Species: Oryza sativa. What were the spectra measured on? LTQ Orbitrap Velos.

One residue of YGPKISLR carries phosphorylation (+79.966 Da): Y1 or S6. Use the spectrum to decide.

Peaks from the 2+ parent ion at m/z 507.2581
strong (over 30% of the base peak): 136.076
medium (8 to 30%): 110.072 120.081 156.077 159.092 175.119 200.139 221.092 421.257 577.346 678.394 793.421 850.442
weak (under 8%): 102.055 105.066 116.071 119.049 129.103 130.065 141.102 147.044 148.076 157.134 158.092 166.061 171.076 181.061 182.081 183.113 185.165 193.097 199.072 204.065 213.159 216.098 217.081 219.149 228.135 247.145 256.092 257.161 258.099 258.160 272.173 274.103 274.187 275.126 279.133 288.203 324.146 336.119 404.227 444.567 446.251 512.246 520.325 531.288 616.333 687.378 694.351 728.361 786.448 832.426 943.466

Position of the modification: S6. Written out: YGPKIS[Phospho]LR. A modification at S6 accounts for b2 at 221.092, y6 at 793.421 and y7 at 850.442, whereas one at Y1 does not.

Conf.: confident
Labelled peaks: 175.119: y1 | 288.203: y2 | 793.421: y6 | 850.442: y7 | 221.092: b2 | 446.251: b4 | 158.092: y1-NH3 | 678.394: y5-H2O | 832.426: y7-H2O | 193.097: a2 | 136.076: Y immonium